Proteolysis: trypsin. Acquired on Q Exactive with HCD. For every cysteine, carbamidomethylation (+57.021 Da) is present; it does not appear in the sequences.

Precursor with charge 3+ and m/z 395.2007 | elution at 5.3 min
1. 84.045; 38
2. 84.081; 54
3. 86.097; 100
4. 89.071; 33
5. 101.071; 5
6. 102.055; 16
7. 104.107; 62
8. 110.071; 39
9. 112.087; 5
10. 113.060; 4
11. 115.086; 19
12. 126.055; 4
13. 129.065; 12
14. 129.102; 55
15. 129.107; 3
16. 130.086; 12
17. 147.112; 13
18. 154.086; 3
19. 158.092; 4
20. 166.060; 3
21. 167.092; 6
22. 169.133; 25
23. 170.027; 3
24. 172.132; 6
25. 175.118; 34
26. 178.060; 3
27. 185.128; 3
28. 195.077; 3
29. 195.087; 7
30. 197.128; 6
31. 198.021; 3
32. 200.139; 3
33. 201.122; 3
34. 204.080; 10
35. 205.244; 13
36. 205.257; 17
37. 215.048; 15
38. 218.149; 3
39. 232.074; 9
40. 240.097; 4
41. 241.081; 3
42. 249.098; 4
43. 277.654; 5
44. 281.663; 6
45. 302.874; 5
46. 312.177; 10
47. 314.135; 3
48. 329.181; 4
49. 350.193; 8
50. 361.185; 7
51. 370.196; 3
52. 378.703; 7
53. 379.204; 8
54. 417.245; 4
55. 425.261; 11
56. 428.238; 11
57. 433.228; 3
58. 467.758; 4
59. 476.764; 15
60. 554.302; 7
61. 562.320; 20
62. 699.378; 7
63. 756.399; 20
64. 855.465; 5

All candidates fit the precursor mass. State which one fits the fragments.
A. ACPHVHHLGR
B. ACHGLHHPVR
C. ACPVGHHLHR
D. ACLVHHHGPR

The answer is C.

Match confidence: 99%
Labelled peaks: 175.118 -> y1 | 312.177 -> y2 | 425.261 -> y3 | 562.320 -> y4 | 281.663 -> y4++ | 699.378 -> y5 | 350.193 -> y5++ | 756.399 -> y6 | 378.703 -> y6++ | 855.465 -> y7 | 428.238 -> y7++ | 476.764 -> y8++ | 232.074 -> b2 | 158.092 -> y1-NH3 | 204.080 -> a2 | 86.097 -> immonium L/I | 110.071 -> immonium H | 112.087 -> immonium R-NH3